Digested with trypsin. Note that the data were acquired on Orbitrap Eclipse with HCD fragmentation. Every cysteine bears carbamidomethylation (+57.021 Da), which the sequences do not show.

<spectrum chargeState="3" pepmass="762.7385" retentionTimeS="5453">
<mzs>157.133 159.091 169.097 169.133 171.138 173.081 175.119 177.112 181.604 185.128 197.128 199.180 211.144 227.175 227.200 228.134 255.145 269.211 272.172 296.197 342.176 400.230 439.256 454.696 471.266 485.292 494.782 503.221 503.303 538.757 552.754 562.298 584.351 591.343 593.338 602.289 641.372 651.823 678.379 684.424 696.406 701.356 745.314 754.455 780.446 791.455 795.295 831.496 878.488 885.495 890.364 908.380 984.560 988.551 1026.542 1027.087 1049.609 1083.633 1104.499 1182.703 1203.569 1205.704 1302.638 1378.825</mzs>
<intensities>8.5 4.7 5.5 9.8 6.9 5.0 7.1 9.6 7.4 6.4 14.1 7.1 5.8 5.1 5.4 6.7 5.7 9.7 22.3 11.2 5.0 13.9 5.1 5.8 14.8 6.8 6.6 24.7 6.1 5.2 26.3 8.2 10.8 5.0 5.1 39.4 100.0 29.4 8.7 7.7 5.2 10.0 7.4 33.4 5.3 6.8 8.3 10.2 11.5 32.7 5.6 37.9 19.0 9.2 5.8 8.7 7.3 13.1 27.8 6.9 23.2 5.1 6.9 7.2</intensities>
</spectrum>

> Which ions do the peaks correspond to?
175.12 y(1)+ | 272.17 y(2)+ | 400.23 y(3)+ | 471.27 y(4)+ | 584.35 y(5)+ | 641.37 y(6)+ | 754.46 y(7)+ | 885.50 y(8)+ | 984.56 y(9)+ | 1083.63 y(10)+ | 1182.70 y(11)+ | 1378.83 y(13)+ | 795.30 b(7)+ | 908.38 b(8)+ | 1104.50 b(10)+ | 1203.57 b(11)+ | 1302.64 b(12)+ | 255.15 y(2)-NH3+ | 890.36 b(8)-H2O+ | 157.13 int(LA-CO) | 169.13 int(PV-CO) | 185.13 int(LA) | 197.13 int(PV) | 211.14 int(LP) | 296.20 int(PVV)

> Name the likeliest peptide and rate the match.
* M(ox)PDGSYQLPVVVVMLGLAQPR: 98%

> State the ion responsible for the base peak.
The annotation at m/z 641.372 is y(6)+, which stands for the last 6 residues (GLAQPR), charge 1+.